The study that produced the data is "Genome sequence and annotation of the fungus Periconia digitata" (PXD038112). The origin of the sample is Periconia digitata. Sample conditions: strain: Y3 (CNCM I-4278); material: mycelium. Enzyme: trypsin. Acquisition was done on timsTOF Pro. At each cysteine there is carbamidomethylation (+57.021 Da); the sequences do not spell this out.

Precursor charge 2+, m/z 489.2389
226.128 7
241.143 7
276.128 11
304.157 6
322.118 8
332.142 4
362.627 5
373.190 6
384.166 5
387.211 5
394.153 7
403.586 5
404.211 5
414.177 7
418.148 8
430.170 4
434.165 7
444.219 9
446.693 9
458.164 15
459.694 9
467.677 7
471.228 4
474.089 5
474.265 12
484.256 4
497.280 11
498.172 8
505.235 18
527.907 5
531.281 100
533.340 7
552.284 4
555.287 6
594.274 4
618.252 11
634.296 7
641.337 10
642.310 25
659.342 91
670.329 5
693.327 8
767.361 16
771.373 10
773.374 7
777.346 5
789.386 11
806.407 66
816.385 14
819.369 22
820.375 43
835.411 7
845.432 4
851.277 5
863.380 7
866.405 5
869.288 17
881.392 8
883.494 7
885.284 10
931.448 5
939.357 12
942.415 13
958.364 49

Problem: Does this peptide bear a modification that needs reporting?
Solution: No.

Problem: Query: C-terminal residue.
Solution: R, that is, arginine.

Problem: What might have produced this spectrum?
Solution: GNFQGGIER
Estimated confidence: firm, 99%
Other possibilities: none in contention

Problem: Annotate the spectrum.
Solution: [(304.157, "y2"), (430.170, "b4-NH3"), (474.265, "y4"), (531.281, "y5"), (641.337, "y6-H2O"), (642.310, "y6-NH3"), (659.342, "y6"), (789.386, "y7-NH3"), (806.407, "y7")]

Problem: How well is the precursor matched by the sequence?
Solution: The expected m/z is 489.2436, making the error -9.6 ppm.

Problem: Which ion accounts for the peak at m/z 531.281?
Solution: The signal at m/z 531.281 is annotated y5: the last 5 residues (GGIER), charge 1+.

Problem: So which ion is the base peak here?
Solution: The peak at m/z 531.281 is y5: the last 5 residues (GGIER), charge 1+.

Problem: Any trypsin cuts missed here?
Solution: No missed sites.